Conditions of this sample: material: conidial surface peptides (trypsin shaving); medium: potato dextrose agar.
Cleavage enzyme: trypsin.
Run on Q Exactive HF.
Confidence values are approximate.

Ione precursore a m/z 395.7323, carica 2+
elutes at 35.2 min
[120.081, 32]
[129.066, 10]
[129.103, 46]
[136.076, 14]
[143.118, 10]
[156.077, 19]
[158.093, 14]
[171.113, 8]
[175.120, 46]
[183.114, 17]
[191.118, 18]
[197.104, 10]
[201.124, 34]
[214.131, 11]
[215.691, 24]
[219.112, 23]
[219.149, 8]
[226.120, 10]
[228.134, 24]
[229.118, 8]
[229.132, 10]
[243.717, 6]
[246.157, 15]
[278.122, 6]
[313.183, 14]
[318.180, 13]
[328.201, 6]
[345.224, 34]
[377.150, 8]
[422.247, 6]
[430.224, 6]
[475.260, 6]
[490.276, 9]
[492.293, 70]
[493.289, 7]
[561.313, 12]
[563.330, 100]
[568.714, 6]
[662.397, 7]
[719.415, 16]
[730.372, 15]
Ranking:
#1 AGVAFVAR | 99%
Matched intensity: 61% | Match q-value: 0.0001 | Neutral mass: 789.450 Da | Peptide ends: one end was not made by the enzyme | Residues the ladder does not order: none
Interpreted peaks: 120.081 immonium F, 129.066 b2, 143.118 internal-VA-CO, 158.093 y1-NH3, 171.113 internal-VA, 175.120 y1, 191.118 internal-AF-CO, 219.112 internal-AF, 228.134 b3, 229.132 y2-NH3, 246.157 y2, 318.180 internal-VAF, 328.201 y3-NH3, 345.224 y3, 475.260 y4-NH3, 492.293 y4, 563.330 y5, 662.397 y6, 719.415 y7